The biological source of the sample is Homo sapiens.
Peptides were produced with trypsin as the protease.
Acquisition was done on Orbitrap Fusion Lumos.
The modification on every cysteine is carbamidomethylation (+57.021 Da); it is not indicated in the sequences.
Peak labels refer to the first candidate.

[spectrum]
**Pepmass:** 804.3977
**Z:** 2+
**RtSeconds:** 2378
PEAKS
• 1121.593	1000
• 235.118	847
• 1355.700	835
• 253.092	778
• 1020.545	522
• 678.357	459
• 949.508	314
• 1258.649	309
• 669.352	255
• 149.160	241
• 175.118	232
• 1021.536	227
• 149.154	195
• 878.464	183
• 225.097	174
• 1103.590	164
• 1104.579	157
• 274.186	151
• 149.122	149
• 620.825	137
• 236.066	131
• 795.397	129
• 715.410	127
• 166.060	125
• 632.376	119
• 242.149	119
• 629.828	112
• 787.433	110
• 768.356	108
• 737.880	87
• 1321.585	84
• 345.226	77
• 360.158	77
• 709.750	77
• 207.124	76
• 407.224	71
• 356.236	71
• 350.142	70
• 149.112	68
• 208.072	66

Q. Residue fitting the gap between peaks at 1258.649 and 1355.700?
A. A difference of 97.051 is observed; it matches proline (P), residue mass 97.053.

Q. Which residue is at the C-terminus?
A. Arginine (R)

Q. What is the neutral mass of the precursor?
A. The value is 1606.781 Da, the product of (m/z − 1.00728) and 2.

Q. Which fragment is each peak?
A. 1121.593 y(10)+, 235.118 internal-HP, 1355.700 y(12)+, 253.092 b(2)+, 1020.545 y(9)+, 678.357 y(12)++, 949.508 y(8)+, 1258.649 y(11)+, 669.352 y(12)-H2O++, 175.118 y(1)+, 878.464 y(7)+, 225.097 a(2)+, 1103.590 y(10)-H2O+, 620.825 y(11)-H2O++, 795.397 p-H2O++, 715.410 y(6)+, 242.149 internal-LQ, 629.828 y(11)++, 737.880 y(13)-H2O++, 345.226 y(3)+, 207.124 internal-HP-CO, 350.142 b(3)+

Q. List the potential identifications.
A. DHPHTAAYLQELGR
Estimated probability: 0.99
Other contenders: none close